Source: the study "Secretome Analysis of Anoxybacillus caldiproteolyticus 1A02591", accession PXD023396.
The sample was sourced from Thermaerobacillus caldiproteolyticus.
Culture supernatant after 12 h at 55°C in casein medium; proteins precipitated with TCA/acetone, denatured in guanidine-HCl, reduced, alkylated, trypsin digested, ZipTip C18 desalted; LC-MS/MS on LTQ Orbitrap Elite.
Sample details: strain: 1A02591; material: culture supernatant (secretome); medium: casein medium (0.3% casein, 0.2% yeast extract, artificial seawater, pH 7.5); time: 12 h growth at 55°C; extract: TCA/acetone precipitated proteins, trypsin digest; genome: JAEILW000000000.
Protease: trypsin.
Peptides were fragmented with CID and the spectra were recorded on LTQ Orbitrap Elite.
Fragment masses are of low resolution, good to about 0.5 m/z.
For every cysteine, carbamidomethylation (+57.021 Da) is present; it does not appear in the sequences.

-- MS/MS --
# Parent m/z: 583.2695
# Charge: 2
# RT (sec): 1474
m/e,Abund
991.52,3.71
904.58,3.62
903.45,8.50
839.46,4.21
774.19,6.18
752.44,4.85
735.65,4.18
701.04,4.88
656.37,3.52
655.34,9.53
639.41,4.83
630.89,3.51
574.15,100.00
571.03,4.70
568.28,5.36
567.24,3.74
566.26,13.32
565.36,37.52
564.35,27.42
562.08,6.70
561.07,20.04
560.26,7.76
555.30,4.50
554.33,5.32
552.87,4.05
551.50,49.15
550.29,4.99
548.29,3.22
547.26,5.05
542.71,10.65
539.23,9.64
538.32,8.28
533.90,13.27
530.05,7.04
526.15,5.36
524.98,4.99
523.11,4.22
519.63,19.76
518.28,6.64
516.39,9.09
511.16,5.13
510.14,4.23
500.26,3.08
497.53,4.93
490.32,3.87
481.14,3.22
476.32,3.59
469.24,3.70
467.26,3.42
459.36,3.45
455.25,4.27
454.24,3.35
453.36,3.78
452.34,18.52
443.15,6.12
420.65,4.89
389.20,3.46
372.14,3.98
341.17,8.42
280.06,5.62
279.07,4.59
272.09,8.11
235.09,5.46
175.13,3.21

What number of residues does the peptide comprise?
Residue count: 9.

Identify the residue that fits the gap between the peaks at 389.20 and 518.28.
Difference 129.08, in line with glutamate (E) (residue mass 129.04).

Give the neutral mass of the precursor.
1164.524 Da, i.e. (m/z − 1.00728) × 2.

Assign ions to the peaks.
175.13	y1+
389.20	y3+
518.28	y4+
655.34	y5+
903.45	y7+
452.34	y7++
533.90	y8++
511.16	b4+
991.52	b8+
272.09	y2-H2O+
372.14	y3-NH3+
500.26	y4-H2O+
235.09	a2+
574.15	precursor-H2O++
656.37	y5+ iso1
904.58	y7+ iso1

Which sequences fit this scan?
* VYTM(ox)HEVDR (prob. 99%)

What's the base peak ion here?
You are looking at precursor-H2O++ at m/z 574.15, which corresponds to the whole peptide after loss of water.

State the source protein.
Arginase (HNR31_003065, A0A7V9Z963), residues 193 to 201.

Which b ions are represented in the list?
b4 and b8.